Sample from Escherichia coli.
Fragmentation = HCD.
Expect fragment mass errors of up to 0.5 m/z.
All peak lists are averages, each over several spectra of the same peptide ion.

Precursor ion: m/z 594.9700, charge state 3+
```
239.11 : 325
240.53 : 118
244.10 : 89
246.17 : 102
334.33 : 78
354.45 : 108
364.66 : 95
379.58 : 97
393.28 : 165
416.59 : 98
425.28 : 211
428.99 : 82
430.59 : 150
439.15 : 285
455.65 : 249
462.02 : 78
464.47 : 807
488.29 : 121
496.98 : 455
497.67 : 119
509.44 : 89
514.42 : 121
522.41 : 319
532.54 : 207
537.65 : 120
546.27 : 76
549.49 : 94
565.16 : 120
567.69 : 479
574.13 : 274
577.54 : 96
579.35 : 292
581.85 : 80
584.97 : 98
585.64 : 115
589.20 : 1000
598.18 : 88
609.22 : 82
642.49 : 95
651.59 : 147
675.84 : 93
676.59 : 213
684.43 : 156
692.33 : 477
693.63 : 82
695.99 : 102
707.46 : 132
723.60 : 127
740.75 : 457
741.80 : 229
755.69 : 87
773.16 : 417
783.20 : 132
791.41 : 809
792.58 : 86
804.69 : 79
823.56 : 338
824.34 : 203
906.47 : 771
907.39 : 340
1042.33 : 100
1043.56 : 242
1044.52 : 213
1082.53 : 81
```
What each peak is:
  246.17 y2
  393.28 y3
  579.35 y5
  692.33 y6
  791.41 y7
  906.47 y8
  1043.56 y9
  522.41 y9^2
  773.16 y13^2
  823.56 y14^2
  239.11 b2
  439.15 b7^2
  496.98 b8^2
  546.27 b9^2
  695.99 b12^2
  804.69 b14^2
  334.33 b3-H2O
  464.47 b12^3 or y4
  589.20 parent-H2O^3
  792.58 y7 M+1
  907.39 y8 M+1
Call: HTIQM(ox)LHDVLDAFAR, secure, 99%
Modifications: oxidation on M5
Matched intensity: 55%
Backbone bonds with an ion: 10 of 14
Order not shown by the fragments: I3-L6, D11-A12